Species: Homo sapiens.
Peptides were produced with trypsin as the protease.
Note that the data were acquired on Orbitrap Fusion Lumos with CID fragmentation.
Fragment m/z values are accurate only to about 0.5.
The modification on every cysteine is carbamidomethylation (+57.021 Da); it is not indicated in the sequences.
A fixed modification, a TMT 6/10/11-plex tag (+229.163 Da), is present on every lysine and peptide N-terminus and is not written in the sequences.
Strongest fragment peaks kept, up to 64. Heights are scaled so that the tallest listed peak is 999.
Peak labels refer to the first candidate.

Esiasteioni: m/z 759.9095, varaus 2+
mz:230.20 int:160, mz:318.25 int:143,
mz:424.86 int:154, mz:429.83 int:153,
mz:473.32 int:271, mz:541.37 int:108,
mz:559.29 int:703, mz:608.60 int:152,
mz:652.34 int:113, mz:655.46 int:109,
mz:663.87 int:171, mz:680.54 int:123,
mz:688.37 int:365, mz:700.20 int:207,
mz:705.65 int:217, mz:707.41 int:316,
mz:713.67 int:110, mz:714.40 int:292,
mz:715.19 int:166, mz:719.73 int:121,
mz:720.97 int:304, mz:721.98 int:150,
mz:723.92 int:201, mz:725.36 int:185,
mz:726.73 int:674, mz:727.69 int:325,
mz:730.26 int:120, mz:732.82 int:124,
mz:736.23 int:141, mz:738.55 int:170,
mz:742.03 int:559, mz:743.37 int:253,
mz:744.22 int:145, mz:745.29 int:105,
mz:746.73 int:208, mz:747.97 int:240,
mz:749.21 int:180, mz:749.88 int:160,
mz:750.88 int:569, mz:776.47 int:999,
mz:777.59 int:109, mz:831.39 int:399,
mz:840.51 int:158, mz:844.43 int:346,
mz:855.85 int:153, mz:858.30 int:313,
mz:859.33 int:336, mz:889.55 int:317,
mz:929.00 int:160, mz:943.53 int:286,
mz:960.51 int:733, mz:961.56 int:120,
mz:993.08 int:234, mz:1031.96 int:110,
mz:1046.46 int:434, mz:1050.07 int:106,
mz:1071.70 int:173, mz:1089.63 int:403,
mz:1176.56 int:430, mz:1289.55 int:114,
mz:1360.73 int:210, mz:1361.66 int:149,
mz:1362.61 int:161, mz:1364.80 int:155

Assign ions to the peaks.
m/z 831.39: y7
m/z 960.51: y8 +E
m/z 1176.56: y10 +TD
m/z 559.29: b3 +ITD
m/z 688.37: b4 +E
m/z 844.43: b6 +GV
m/z 943.53: b7 +V
m/z 1071.70: b8 +Q
m/z 541.37: b3-H2O
m/z 750.88: prec-H2O 2+
m/z 961.56: y8 M+1

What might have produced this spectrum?
ITDEGVVQICR
Confidence in the match: 99%
Other possibilities: none found

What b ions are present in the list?
b3, b4, b6, b7 and b8.